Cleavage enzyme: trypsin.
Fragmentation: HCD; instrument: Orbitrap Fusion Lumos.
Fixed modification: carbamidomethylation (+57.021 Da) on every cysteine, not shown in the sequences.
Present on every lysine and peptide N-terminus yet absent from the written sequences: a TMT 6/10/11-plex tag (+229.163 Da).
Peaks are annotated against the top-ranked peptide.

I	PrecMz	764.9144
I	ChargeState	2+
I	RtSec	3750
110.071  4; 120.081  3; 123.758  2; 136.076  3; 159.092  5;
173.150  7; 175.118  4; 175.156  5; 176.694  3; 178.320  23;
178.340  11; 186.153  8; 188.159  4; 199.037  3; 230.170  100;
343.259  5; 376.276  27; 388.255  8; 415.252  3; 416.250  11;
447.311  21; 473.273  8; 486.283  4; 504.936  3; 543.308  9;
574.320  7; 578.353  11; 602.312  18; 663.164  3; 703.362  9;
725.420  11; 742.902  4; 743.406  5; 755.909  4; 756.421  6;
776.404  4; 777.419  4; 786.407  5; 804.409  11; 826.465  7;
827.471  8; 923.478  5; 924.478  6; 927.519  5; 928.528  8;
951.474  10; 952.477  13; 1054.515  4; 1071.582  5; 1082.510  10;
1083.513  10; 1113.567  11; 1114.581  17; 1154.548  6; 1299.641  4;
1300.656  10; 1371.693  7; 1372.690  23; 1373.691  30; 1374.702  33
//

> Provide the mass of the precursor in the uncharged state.
1527.814 Da, i.e. (m/z − 1.00728) × 2.

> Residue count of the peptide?
Residue count: 9.

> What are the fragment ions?
376.276 (y1 +K), 447.311 (y2 +A), 578.353 (y3 +M), 725.420 (y4 +F), 826.465 (y5 +T), 927.519 (y6 +T), 1113.567 (y8 +GE), 416.250 (b1 +W), 473.273 (b2 +G), 602.312 (b3 +E), 703.362 (b4 +T), 804.409 (b5 +T), 951.474 (b6 +F), 1082.510 (b7 +M), 786.407 (b5-H2O), 388.255 (a1), 574.320 (a3), 923.478 (a6), 1054.515 (a7), 755.909 (parent-H2O++), 120.081 (imm. F), 159.092 (imm. W), 230.170 (whole tag), 924.478 (a6 isotope), 1083.513 (b7 isotope)

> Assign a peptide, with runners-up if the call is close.
WGETTFMAK (confidence 99%)

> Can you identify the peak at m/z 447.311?
m/z 447.311 is y2: the last 2 residues (AK), charge 1+.

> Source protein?
Wings apart-like protein homolog (WAPL, Q7Z5K2), residues 35 to 43.